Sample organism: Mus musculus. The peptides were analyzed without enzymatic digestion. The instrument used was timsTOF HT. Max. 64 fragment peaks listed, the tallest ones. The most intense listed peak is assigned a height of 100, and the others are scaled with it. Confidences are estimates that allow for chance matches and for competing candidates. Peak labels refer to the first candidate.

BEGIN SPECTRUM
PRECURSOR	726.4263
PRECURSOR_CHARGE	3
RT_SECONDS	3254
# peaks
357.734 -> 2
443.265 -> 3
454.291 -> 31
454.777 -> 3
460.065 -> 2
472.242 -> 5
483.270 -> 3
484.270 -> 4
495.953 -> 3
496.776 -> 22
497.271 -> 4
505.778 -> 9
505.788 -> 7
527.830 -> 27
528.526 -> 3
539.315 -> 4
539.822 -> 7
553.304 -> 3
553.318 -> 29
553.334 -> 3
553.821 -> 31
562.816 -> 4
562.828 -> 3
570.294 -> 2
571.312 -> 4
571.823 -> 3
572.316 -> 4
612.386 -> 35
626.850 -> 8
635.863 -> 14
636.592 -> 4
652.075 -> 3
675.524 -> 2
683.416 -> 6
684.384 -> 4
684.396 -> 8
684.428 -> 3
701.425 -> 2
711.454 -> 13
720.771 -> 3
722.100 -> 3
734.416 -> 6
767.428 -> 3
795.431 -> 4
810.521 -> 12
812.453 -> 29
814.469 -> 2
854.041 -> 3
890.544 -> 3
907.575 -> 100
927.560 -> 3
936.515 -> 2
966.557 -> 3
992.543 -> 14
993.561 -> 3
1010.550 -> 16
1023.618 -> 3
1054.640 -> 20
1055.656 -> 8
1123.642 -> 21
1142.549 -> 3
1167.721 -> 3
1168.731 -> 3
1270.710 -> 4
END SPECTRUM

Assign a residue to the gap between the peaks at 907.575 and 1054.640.
Delta = 147.065; match: phenylalanine (F) (residue mass 147.068).

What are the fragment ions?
{"y5": 612.39, "y6 +V": 711.45, "y7 +V": 810.52, "y8 +P": 907.58, "y8^2+": 454.29, "y9 +F": 1054.64, "y9^2+": 527.83, "y10 +I": 1167.72, "y12^2+ +PT": 683.42, "b4": 472.24, "b5 +V": 571.31, "b6 +L": 684.40, "b7 +Q": 812.45, "b9 +PT": 1010.55, "b9^2+": 505.78, "b10 +I": 1123.64, "b11 +F": 1270.71, "b11^2+": 635.86, "b12^2+ +P": 684.38, "y8-NH3": 890.54, "b5-H2O": 553.30, "b7-NH3": 795.43, "b9-H2O": 992.54, "b9-H2O^2+": 496.78, "b9-NH3^2+": 497.27, "b10-H2O^2+": 553.32, "b11-H2O^2+": 626.85, "int(FPVV)": 443.27, "b10-H2O^2+ 13C": 553.82, "y10 13C": 1168.73}

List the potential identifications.
DDLKVLQPTIFPVVPRLLN
Confidence: 0.99

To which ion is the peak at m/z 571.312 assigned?
You are looking at b5 at m/z 571.312, which corresponds to the first 5 residues (DDLKV), charge 1+.

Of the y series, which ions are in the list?
y5, y6, y7, y8, y9, y10 and y12.

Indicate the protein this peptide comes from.
Long-chain-fatty-acid--CoA ligase 1 (Acsl1, P41216), residues 354 to 372.